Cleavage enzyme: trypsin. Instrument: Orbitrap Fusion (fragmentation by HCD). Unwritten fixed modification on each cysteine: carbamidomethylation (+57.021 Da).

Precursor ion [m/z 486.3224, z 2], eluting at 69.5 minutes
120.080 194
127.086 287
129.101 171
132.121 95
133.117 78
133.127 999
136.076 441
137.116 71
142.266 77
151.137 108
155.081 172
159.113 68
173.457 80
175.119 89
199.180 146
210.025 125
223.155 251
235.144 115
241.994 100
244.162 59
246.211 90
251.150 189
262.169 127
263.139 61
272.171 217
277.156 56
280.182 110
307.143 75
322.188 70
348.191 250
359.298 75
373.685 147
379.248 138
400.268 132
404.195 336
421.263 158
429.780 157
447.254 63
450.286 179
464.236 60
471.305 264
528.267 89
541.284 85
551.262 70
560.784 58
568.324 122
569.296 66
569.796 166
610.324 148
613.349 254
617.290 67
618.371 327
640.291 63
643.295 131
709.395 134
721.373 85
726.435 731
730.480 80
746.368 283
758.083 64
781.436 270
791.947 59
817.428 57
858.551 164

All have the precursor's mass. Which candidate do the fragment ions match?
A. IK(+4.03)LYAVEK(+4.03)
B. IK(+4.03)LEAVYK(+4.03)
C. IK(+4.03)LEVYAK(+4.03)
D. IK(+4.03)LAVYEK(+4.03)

The answer is IK(+4.03)LYAVEK(+4.03), option A.

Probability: 99%
Ion assignments: 151.137 (y1); 280.182 (y2); 379.248 (y3); 450.286 (y4); 613.349 (y5); 726.435 (y6); 858.551 (y7); 429.780 (y7^2); 246.211 (b2); 359.298 (b3); 133.127 (y1-H2O); 262.169 (y2-H2O); 421.263 (y7-NH3^2); 348.191 (int(LYA)); 136.076 (Y immonium)